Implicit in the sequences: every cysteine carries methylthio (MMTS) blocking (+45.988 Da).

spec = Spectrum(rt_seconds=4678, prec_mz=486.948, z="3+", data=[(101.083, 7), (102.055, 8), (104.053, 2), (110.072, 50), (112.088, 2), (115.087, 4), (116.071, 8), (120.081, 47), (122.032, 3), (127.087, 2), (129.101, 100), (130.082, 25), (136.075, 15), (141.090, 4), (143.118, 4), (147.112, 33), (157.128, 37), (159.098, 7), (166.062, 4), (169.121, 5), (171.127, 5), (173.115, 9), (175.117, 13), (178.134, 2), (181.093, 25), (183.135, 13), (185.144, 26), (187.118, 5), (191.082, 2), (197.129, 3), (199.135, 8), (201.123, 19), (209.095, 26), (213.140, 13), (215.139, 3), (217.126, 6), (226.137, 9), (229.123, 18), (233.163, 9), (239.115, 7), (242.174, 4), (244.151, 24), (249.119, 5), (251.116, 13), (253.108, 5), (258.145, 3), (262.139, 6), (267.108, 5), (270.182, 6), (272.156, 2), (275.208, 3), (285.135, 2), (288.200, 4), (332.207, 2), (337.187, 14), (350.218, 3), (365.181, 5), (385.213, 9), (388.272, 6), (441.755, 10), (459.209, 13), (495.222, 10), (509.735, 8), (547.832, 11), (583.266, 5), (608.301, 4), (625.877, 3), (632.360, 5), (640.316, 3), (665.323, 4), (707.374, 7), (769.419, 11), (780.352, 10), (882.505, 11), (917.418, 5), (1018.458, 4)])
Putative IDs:
1. (pyro)-QPGVLVLHEDIKK | 0.99
Mods: cyclisation to pyroglutamate on the N-terminus
Chemical formula: C67H111N17O19
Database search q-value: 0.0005
Explained peaks: 102.055 [imm. E], 110.072 [imm. H], 129.101 [y1-H2O], 147.112 [y1], 191.082 [b2-H2O], 209.095 [b2], 270.182 [GVL internal], 275.208 [y2], 337.187 [a4], 350.218 [VLH internal], 365.181 [b4], 385.213 [y6++], 441.755 [y7++], 495.222 [LHED internal], 547.832 [y9++], 625.877 [y11++], 632.360 [y5], 769.419 [y6], 882.505 [y7]

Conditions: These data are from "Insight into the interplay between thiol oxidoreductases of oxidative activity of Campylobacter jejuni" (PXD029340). In terms of species, the sample is from Campylobacter jejuni subsp. jejuni 81116. The study characterises the oxidative Dsb disulfide-bond system of Campylobacter jejuni, combining structural and biochemical work on two monomeric DsbA proteins. Comparative proteomics of periplasmic extracts compared wild-type cells with a double mutant lacking DsbA1 and C8J_1298, with three biological replicates each, to identify Dsb substrates. Conditions of this sample: strain: 81116; genome: CP000814; material: cells; extract: periplasmic proteins (osmotic shock, TCA precipitation); medium: BHI with 5% fetal bovine serum; time: 16-18 h; setting: microaerobic, 37 °C. The enzyme used for digestion was trypsin. Recorded on Q Exactive.